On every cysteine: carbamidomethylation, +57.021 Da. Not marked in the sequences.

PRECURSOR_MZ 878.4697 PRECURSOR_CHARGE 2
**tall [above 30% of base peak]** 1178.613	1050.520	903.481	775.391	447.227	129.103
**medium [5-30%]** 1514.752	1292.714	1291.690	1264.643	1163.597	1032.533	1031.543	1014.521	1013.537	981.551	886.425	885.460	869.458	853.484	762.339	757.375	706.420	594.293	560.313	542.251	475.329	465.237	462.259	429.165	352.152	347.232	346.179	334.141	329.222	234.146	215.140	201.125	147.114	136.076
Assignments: 147.114: y1 | 234.146: y2 | 347.232: y3 | 462.259: y4 | 775.391: y7 | 1050.520: y9 | 1163.597: y10 | 1264.643: y11 | 1514.752: y13 | 329.222: b3 | 706.420: b6 | 853.484: b7 | 981.551: b8 | 129.103: y1-H2O | 757.375: y7-H2O | 886.425: y8-NH3 | 869.458: prec-H2O 2+ | 201.125: IS internal | 215.140: TL internal | 334.141: SYT-H2O internal | 352.152: SYT internal | 429.165: PSED internal | 465.237: ISYT internal | 542.251: PSEDI internal | 136.076: imm(Y)
Top hit: KISYTLFQPSEDISK (prob. 0.99)
Intensity explained: 64%

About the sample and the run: The sample material stems from Homo sapiens. These are HCD spectra.